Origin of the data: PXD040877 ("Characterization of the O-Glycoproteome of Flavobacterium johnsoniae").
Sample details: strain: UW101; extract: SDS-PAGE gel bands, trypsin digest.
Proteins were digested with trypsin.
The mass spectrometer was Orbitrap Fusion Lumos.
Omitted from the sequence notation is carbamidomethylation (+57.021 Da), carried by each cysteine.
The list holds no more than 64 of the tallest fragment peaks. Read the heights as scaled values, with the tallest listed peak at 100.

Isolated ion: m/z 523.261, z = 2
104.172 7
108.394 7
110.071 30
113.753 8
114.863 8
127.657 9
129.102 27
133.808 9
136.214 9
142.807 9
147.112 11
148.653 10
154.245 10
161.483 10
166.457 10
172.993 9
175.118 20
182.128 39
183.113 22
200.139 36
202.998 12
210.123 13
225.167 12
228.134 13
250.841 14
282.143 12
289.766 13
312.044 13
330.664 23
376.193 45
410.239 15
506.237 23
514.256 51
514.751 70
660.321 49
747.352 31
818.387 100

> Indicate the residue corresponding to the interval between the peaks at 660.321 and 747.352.
Gap 87.031: serine (S), residue mass 87.032.

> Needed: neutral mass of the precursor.
1044.507 Da = 2 × (m/z − 1.00728).

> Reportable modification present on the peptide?
No modifications to list.

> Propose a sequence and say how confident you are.
1. QVASHFGGSR (99%)

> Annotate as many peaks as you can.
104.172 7 ?
108.394 7 ?
110.071 30 immonium H
113.753 8 ?
114.863 8 ?
127.657 9 ?
129.102 27 ?
133.808 9 ?
136.214 9 ?
142.807 9 ?
147.112 11 ?
148.653 10 ?
154.245 10 ?
161.483 10 ?
166.457 10 ?
172.993 9 ?
175.118 20 y1
182.128 39 ?
183.113 22 ?
200.139 36 a2
202.998 12 ?
210.123 13 b2-H2O
225.167 12 ?
228.134 13 b2
250.841 14 ?
282.143 12 b3-NH3
289.766 13 ?
312.044 13 ?
330.664 23 y6^2
376.193 45 y4
410.239 15 ?
506.237 23 b5-NH3
514.256 51 p-H2O^2
514.751 70 p-NH3^2
660.321 49 y6
747.352 31 y7
818.387 100 y8

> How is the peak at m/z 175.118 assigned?
Ion: y1. m/z: 175.118. Corresponds to the last residue (R), charge 1+.